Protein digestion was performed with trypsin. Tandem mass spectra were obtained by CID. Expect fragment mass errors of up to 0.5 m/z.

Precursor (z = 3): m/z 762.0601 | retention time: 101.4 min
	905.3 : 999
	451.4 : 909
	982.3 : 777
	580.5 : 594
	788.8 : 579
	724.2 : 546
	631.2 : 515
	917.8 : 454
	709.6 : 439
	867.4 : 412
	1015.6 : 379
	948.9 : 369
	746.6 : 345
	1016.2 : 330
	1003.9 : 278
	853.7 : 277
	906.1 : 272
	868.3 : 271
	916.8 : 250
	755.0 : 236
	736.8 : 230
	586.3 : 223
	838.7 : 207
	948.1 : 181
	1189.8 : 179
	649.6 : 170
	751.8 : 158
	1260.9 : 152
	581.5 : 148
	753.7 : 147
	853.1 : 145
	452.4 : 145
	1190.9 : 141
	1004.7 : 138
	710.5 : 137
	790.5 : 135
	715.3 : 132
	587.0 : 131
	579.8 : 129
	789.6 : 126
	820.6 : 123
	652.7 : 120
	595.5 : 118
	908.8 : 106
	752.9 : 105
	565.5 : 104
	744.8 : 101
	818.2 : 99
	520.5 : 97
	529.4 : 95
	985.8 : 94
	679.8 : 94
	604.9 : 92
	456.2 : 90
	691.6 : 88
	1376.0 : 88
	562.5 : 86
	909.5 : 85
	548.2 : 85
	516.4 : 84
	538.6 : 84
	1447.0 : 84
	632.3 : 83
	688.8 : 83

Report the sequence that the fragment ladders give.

The neutral mass of the precursor (m/z 762.0601, 3+) is 2283.158 Da.

y series (read from the C-terminus; start 19.018, water plus a proton):
y1 451.4: +432.4 = K(+304.21)
y2 580.5: +129.1 = E
y3 709.6: +129.1 = E
y4 838.7: +129.1 = E
y5 909.5: +70.8 = A
What is left from the last y ion to MH+: 1374.7 = an open gap

b series, N-terminal end first, starting from the mass of a proton (1.007):
b2 565.5: +564.5 = maybe E + M, or F + L/I, or L/I + M(+15.99), or P + Y, after taking off the terminal +304.21; order not shown
b3 652.7: +87.2 = S
b4 753.7: +101.0 = T
b5 916.8: +163.1 = Y
b6 1003.9: +87.1 = S
b7 1189.8: +185.9 = W
b8 1260.9: +71.1 = A
b9 1376.0: +115.1 = D
b10 1447.0: +71.0 = A

What the steps support is <gap 564.5>STYSWADAEEEK(tmtpro); they leave the rest open.

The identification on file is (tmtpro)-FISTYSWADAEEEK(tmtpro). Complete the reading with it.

564.5: (tmtpro)-FI, 564.360 by calculation
Peptide mass: 2283.156 Da (calculated).

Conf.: very strong
Peaks accounted for: {"y1": 451.4, "y2-H2O": 562.5, "b2": 565.5, "y2": 580.5, "y2+i": 581.5, "b7^2": 595.5, "b8^2": 631.2, "b3": 652.7, "b9^2": 688.8, "y3-H2O": 691.6, "y3": 709.6, "y3+i": 710.5, "b10-H2O^2": 715.3, "b10^2": 724.2, "b4": 753.7, "b11^2": 788.8, "y4-H2O": 820.6, "y4": 838.7, "b12^2": 853.1, "y5": 909.5, "b5": 916.8, "b6-H2O": 985.8, "b6": 1003.9, "b6+i": 1004.7, "b7": 1189.8, "b7+i": 1190.9, "b8": 1260.9, "b9": 1376.0, "b10": 1447.0}